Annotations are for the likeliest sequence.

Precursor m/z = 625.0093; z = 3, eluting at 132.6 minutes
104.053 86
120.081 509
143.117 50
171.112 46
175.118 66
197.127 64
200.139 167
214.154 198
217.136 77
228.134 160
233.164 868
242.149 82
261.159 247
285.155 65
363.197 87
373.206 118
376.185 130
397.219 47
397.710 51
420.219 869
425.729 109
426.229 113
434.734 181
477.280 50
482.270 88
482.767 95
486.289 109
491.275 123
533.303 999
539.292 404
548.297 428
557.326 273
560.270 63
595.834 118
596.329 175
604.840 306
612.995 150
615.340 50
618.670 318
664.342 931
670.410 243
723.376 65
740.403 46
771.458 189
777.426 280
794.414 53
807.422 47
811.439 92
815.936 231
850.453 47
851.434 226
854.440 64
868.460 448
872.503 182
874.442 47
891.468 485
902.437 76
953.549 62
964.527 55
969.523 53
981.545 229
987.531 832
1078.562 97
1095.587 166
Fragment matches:
imm(M) 104.053
int. GI-CO 143.117
int. GI 171.112
y1 175.118
int. IN-CO 200.139
a2 214.154
int. IN 228.134
b2 242.149
int. GIN 285.155
y3 363.197
b8-H2O^2 397.219
b8-NH3^2 397.710
y4 420.219
b9-H2O^2 425.729
b9-H2O^2 iso1 426.229
b9^2 434.734
b10-H2O^2 482.270
b10-NH3^2 482.767
b10^2 491.275
y5 533.303
b11-H2O^2 539.292
b11^2 548.297
b12-H2O^2 595.834
b12-NH3^2 596.329
b12^2 604.840
parent-H2O^3 618.670
y6 664.342
b7-NH3 723.376
b7 740.403
y7 777.426
b8-NH3 794.414
y16-NH3^2 807.422
b8 811.439
y16^2 815.936
b9-H2O 850.453
b9-NH3 851.434
b9 868.460
y8-NH3 874.442
y8 891.468
a10 953.549
b10-NH3 964.527
b10 981.545
y9-NH3 987.531
b11-NH3 1078.562
b11 1095.587
Peptide call: QISRPSAAGINLMIGSTR at M+1
Probability correct: 0.90
PTMs: none | Elemental formula: C78H138N26O25S | Calculated mass: 1871.0047 Da | Share of listed intensity explained: 74% | Cleavages seen: 11 of 17 | Observed mass: 1872.006 Da (M+1 peak) | Stretches of unproven order: Q1-I2, S3-A7, S16-T17

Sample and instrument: The sample was obtained from Homo sapiens. The peptides result from digestion with trypsin. The fragmentation method was HCD.